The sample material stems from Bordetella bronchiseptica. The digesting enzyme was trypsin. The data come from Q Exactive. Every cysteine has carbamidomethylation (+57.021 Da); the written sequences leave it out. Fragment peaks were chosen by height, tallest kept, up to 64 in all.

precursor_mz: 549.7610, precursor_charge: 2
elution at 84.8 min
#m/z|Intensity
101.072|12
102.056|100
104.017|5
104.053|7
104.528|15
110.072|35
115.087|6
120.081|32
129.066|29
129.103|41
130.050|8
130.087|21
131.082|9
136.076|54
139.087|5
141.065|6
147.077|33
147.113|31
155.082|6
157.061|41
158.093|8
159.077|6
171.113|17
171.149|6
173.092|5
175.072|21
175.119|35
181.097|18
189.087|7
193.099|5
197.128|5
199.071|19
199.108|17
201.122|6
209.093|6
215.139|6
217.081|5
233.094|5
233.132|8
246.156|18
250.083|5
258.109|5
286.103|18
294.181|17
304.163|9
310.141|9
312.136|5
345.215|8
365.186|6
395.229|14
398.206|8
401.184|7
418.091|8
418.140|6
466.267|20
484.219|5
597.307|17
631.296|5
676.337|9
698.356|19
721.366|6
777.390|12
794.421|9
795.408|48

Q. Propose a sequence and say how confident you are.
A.
#1 SSEPTMATFK | 99%

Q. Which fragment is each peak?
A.
ion	m/z
E immonium	102.056
M immonium	104.053
F immonium	120.081
y(1)-H2O	129.103
y(1)-NH3	130.087
a(2)	147.077
y(1)	147.113
b(2)-H2O	157.061
b(2)	175.072
b(3)-H2O	286.103
y(2)	294.181
y(3)	395.229
y(7)++	398.206
internal PTMA	401.184
y(4)	466.267
y(5)	597.307
y(6)	698.356
y(7)	795.408

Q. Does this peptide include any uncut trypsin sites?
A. It has none.